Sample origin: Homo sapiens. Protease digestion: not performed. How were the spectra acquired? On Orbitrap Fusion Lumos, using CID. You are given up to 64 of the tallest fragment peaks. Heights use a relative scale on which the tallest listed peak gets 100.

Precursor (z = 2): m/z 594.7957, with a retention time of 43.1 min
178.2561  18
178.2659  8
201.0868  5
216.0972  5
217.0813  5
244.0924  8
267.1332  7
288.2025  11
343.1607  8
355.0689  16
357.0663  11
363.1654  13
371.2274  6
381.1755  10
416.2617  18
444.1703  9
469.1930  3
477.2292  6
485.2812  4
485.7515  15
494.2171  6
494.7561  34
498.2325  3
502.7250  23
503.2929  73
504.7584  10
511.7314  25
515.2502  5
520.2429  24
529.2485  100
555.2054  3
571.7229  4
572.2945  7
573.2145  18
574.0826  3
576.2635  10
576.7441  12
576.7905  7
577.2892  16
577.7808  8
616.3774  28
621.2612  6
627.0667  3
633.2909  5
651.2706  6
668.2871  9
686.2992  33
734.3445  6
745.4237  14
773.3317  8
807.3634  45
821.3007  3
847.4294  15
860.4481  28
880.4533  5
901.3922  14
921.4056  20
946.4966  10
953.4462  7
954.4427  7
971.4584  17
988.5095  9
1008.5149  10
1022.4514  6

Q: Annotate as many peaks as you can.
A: y2 +RL 288.2025; y3 +Q 416.2617; y4 +S 503.2929; y5 +L 616.3774; y6 +E 745.4237; y7 +D 860.4481; y8 +Q 988.5095; y8 2+ 494.7561; b2 +AE 201.0868; b4 +QD 444.1703; b5 +E 573.2145; b6 +L 686.2992; b7 +S 773.3317; b8 +Q 901.3922; b9 2+ +R 529.2485; y4-H2O 485.2812; y8-H2O 2+ 485.7515; b5-H2O 555.2054; b6-H2O 668.2871; b9-H2O 2+ 520.2429; SQ internal 216.0972; QD internal 244.0924

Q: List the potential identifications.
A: AEQDELSQRL
P(correct): 99%
Likely co-fragmented peptide: SEYDRGVNTF (2+, m/z 594.27): b2 217.0813; y2 267.1332; y3 381.1755; b5 651.2706; b7 807.3634; b8 921.4056; y8 971.4584; b9 1022.4514